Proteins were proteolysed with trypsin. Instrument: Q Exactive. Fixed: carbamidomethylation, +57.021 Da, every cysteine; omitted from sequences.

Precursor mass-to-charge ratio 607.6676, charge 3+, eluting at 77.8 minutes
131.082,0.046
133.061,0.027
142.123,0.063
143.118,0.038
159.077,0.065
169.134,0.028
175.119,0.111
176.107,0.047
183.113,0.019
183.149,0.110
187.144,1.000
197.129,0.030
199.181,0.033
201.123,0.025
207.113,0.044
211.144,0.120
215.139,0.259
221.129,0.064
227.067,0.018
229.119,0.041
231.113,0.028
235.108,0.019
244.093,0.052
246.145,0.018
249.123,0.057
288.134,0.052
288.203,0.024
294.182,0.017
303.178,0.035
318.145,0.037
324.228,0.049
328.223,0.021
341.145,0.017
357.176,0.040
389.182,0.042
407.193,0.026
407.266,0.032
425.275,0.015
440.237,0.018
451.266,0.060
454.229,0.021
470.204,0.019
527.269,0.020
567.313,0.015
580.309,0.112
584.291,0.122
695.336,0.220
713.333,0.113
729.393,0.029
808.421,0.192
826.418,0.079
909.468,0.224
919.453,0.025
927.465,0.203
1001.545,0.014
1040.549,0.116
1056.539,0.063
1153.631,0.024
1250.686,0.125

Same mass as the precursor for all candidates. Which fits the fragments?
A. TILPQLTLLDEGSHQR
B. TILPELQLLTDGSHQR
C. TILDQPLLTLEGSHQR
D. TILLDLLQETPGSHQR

Option: C; peptide: TILDQPLLTLEGSHQR. b and y ions matched: 10 for A, 8 for B, 13 for C and 7 for D.

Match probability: 99%
Fragment annotation:
| m/z | ion |
|---|---|
| 175.119 | y1 |
| 303.178 | y2 |
| 440.237 | y3 |
| 527.269 | y4 |
| 584.291 | y5 |
| 713.333 | y6 |
| 826.418 | y7 |
| 927.465 | y8 |
| 1040.549 | y9 |
| 1153.631 | y10 |
| 1250.686 | y11 |
| 215.139 | b2 |
| 328.223 | b3 |
| 197.129 | b2-H2O |
| 187.144 | a2 |
| 183.149 | PL-CO internal |
| 201.123 | LD-CO internal |
| 211.144 | PL internal |
| 229.119 | LD internal |
| 244.093 | DQ internal |
| 324.228 | PLL internal |
| 341.145 | DQP internal |
| 357.176 | LDQ internal |
| 425.275 | PLLT internal |
| 454.229 | LDQP internal |